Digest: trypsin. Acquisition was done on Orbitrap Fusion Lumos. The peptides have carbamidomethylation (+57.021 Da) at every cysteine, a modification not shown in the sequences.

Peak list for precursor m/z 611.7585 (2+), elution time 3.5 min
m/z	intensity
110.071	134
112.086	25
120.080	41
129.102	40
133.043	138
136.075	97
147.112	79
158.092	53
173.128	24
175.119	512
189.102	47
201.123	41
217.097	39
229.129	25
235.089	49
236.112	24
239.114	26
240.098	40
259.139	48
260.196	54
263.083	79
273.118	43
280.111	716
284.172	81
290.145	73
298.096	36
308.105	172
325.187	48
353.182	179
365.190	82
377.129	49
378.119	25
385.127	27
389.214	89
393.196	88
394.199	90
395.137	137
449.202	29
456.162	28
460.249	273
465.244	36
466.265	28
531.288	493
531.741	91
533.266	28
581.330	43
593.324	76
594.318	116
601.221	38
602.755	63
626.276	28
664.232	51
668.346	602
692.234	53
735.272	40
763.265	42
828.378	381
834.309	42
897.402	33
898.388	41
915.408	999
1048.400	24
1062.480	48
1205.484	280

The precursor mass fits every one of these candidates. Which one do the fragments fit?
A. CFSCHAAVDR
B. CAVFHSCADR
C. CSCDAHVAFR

A

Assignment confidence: 0.99
Ion assignments:
y1+ 175.119
y2+ 290.145
y3+ 389.214
y4+ 460.249
y5+ 531.288
y6+ 668.346
y7+ 828.378
y8+ 915.408
y9+ 1062.480
y9++ 531.741
b2+ 308.105
b3+ 395.137
b5+ 692.234
b6+ 763.265
b7+ 834.309
b9+ 1048.400
y1-NH3+ 158.092
y2-NH3+ 273.118
y8-H2O+ 897.402
y8-NH3+ 898.388
y8-H2O++ 449.202
b3-H2O+ 377.129
a1+ 133.043
a2+ 280.111
a5+ 664.232
a6+ 735.272
p-H2O++ 602.755
internal CH 298.096
internal SCH 385.127
internal SCHA 456.162
Imm-H 110.071
Imm-R-NH3 112.086
Imm-F 120.080